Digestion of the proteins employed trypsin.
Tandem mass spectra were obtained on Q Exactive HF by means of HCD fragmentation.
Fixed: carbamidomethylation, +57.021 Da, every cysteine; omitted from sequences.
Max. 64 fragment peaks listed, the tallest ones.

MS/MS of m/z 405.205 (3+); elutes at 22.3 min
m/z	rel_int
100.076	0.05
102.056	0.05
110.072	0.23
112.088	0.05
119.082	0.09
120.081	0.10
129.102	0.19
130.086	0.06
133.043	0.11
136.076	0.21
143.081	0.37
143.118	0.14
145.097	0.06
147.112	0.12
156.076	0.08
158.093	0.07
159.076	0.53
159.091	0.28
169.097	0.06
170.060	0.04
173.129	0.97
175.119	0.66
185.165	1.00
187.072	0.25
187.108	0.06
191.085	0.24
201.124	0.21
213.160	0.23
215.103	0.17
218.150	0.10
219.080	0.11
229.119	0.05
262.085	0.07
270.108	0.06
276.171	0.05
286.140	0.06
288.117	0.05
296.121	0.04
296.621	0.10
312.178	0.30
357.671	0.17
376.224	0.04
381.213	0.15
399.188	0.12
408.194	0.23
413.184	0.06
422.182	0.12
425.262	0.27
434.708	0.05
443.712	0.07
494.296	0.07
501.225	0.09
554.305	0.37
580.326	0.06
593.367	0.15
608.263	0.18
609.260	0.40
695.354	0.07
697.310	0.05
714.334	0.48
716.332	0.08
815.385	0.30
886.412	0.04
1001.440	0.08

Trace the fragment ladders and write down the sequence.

Since the precursor at m/z 405.205 has charge 3+, its neutral mass is 1212.593 Da.

Take water plus a proton (19.018) as the start and read the y series from the C-terminus:
y1 175.119: +156.101 = R
y2 312.178: +137.059 = H
y3 425.262: +113.084 = L/I
y4 554.305: +129.043 = E
y5 714.334: +160.029 = C(+57.02)
y6 815.385: +101.051 = T
y7 886.412: +71.027 = A
y8 1001.440: +115.028 = D
From the last y ion up to MH+: 212.16 = tentatively L/I + V, order unknown

That gives [212.16 Da]DATCELHR; these steps do not settle the rest. Each L may be isoleucine.

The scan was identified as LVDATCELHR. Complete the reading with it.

212.16: LV, 212.152 by calculation
Calculated mass 1212.592 Da; observed 1212.593 Da.

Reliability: firm, 99%
Annotation: 102.056 = imm E; 110.072 = imm H; 112.088 = imm R-NH3; 133.043 = imm C(cam); 158.093 = y1-NH3; 159.076 = int. DA-CO; 175.119 = y1; 185.165 = a2; 187.072 = int. DA; 187.108 = int. VD-CO; 213.160 = b2; 215.103 = int. VD; 262.085 = int. TC; 270.108 = int. DAT-H2O; 286.140 = int. VDA; 288.117 = int. DAT; 312.178 = y2; 357.671 = y5 2+; 381.213 = b4-H2O; 399.188 = y6-H2O 2+; 408.194 = y6 2+; 425.262 = y3; 434.708 = y7-H2O 2+; 443.712 = y7 2+; 501.225 = y8 2+; 554.305 = y4; 697.310 = y5-NH3; 714.334 = y5; 815.385 = y6; 886.412 = y7; 1001.440 = y8